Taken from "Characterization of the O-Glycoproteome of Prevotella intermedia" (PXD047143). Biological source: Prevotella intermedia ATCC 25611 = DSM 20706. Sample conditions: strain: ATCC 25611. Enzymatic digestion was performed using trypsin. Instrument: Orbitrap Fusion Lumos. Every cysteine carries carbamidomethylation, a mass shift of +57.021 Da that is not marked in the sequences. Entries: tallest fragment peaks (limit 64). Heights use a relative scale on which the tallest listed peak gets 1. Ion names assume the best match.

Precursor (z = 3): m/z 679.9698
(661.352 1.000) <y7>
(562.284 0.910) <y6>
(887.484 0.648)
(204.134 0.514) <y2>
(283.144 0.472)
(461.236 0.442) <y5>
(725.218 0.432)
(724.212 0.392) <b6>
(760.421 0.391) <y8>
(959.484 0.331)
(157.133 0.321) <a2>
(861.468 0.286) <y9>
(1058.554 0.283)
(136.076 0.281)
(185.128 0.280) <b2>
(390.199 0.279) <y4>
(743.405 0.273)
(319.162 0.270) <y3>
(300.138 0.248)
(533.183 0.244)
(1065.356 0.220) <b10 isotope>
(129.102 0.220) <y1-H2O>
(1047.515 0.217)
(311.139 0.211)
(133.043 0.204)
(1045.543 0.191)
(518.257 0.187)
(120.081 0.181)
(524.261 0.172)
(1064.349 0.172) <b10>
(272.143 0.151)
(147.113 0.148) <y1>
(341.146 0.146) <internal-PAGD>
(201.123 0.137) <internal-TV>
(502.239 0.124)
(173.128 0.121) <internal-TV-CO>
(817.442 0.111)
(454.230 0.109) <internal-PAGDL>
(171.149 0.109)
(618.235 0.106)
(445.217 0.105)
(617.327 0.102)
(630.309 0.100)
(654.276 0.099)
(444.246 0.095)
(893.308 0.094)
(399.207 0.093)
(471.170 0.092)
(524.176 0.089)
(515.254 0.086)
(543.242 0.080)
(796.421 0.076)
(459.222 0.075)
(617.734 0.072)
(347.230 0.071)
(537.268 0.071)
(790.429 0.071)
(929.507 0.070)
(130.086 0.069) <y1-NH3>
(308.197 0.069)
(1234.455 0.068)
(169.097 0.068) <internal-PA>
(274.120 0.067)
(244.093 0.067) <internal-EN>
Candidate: LAENDQPAGDLTVVTAADGK and an iron(III) ion in place of three protons (+52.911 Da), position not fixed by the fragments, probable
From protein: Lipocalin-like domain-containing protein (CUB97_06975, A0A2M8M9W2)
Location: 60-79
Taxon: Prevotella intermedia
Neutral mass: 2036.888 Da